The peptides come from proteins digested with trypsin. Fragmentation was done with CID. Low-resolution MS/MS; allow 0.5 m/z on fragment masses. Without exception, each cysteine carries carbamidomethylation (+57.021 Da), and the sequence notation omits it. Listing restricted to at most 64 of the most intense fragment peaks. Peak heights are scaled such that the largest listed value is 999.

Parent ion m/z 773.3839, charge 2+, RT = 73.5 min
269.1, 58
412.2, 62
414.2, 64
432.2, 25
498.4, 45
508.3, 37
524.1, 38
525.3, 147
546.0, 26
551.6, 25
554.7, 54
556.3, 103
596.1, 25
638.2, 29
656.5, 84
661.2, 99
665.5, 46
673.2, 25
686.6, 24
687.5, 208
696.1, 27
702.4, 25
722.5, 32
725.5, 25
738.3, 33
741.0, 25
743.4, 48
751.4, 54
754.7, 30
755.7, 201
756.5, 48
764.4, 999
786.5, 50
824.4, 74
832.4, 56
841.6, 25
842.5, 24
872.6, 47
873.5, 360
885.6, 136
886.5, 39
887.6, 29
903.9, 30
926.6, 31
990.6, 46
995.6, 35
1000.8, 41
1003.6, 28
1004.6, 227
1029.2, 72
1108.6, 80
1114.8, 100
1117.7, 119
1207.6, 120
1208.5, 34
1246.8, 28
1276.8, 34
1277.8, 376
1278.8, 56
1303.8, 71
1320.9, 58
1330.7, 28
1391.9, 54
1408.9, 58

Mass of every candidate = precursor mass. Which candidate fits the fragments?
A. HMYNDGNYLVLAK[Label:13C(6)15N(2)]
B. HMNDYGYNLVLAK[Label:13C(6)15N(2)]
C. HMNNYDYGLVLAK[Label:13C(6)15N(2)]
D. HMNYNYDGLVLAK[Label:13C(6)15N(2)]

A fits best. Count of matched b and y ions: 19 for A, 15 for B, 15 for C and 17 for D.

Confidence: 0.99
Peaks accounted for: 269.1 [b2] | 414.2 [b3-H2O] | 432.2 [b3] | 551.6 [y5] | 661.2 [b5] | 687.5 [b12-H2O^2] | 764.4 [parent-H2O^2] | 832.4 [b7] | 885.6 [y8] | 886.5 [y8+i] | 995.6 [b8] | 1000.8 [y9] | 1108.6 [b9] | 1114.8 [y10] | 1207.6 [b10] | 1208.5 [b10+i] | 1277.8 [y11] | 1278.8 [y11+i] | 1303.8 [b11-NH3] | 1320.9 [b11] | 1408.9 [y12]